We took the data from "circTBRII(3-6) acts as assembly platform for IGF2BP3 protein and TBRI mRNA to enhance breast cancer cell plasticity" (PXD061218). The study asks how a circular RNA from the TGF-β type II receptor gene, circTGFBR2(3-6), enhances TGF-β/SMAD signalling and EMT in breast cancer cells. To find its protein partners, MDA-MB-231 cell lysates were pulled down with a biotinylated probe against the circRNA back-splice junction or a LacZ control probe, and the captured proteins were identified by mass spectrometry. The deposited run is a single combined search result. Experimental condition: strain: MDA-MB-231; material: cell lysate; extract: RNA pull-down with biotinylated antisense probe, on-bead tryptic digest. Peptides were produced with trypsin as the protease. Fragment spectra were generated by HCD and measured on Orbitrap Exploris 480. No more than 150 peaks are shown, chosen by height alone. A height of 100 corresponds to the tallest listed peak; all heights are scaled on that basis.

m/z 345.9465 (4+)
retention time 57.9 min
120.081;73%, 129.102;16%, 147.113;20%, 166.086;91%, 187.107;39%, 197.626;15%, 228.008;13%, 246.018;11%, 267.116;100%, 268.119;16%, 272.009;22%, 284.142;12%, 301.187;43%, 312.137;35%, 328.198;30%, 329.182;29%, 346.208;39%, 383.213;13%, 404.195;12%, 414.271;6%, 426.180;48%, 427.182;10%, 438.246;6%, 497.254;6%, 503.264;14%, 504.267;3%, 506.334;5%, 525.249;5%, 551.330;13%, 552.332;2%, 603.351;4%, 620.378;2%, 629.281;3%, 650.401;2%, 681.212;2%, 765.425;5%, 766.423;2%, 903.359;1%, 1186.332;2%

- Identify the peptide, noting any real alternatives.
  KQM(+15.99)VIDVLHPGK 99%

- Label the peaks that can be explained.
  b2-H2O++	120.08
y1-H2O+	129.10
y1+	147.11
y2-NH3+	187.11
y3+	301.19
y7++	383.21
b3+	404.20
y4+	438.25
b4+	503.26
b4+ isotope	504.27
y5+	551.33
y5+ isotope	552.33
y6+	650.40
y7+	765.43
y7+ isotope	766.42